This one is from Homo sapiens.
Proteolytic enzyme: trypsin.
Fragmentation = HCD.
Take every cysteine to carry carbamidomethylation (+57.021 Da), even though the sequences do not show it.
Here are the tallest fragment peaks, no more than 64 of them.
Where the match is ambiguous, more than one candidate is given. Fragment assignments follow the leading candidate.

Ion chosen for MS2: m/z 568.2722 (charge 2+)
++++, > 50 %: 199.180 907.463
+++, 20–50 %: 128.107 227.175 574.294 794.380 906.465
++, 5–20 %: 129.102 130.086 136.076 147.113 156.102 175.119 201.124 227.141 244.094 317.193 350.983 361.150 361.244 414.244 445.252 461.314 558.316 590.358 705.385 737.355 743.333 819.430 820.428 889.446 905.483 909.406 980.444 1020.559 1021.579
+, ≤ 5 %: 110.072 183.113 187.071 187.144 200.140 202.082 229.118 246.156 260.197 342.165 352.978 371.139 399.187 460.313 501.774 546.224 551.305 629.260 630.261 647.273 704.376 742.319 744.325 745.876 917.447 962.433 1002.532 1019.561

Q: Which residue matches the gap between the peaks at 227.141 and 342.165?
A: A difference of 115.024 is observed; it matches aspartate (D), residue mass 115.027.

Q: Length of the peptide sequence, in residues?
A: 10 amino acid residues.

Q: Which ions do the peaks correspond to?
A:
y1 +R: 175.119
y2 +A: 246.156
y3 +A: 317.193
y4 +Q: 445.252
y5 +E: 574.294
y6 +Y: 737.355
y7 +G: 794.380
y8 +D: 909.406
y9 +A: 980.444
b1 +(+42.01)-I: 156.102
b2 +A: 227.141
b3 +D: 342.165
b4 +G: 399.187
y9-H2O: 962.433
a1: 128.107
ADG internal: 244.094
immonium Y: 136.076

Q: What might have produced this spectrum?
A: (+42.01)-IADGYEQAAR (99%)

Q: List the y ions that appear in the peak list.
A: y1, y2, y3, y4, y5, y6, y7, y8 and y9.